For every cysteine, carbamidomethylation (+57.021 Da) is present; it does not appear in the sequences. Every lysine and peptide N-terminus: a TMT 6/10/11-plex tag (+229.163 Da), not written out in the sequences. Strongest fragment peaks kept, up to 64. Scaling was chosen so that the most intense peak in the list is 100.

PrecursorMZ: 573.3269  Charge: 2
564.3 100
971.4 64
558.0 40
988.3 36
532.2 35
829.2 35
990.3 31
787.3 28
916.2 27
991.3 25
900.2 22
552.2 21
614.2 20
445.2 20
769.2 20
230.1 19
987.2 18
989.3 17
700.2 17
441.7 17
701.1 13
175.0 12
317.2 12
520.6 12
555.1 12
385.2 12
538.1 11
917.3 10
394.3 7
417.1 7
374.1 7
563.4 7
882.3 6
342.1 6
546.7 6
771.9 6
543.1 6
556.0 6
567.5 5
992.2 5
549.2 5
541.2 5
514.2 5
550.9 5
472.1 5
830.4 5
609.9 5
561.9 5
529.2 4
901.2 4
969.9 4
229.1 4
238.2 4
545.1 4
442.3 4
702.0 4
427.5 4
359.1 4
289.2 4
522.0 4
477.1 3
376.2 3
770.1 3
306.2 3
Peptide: SGASPASLAR (0.99)
PTMs: only the fixed ones
Error: -0.9 ppm
Matched intensity: 49%
Backbone bonds with an ion: 8 of 9
What each peak is: 175.0 -> y1, 229.1 -> y2-NH3, 289.2 -> a1, 317.2 -> b1, 359.1 -> y3, 374.1 -> b2, 417.1 -> a3, 445.2 -> b3, 514.2 -> b4-H2O, 532.2 -> b4, 564.3 -> p-H2O++, 614.2 -> y6, 700.2 -> b6, 769.2 -> b7-H2O, 770.1 -> b7-H2O iso1, 787.3 -> b7, 829.2 -> y9, 830.4 -> y9 iso1, 882.3 -> b8-H2O, 900.2 -> b8, 901.2 -> b8 iso1, 971.4 -> b9

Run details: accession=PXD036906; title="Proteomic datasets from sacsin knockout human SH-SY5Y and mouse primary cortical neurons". Organism of origin: Mus musculus. Protease used: trypsin. Method used for fragmentation: CID. Expect fragment mass errors of up to 0.5 m/z.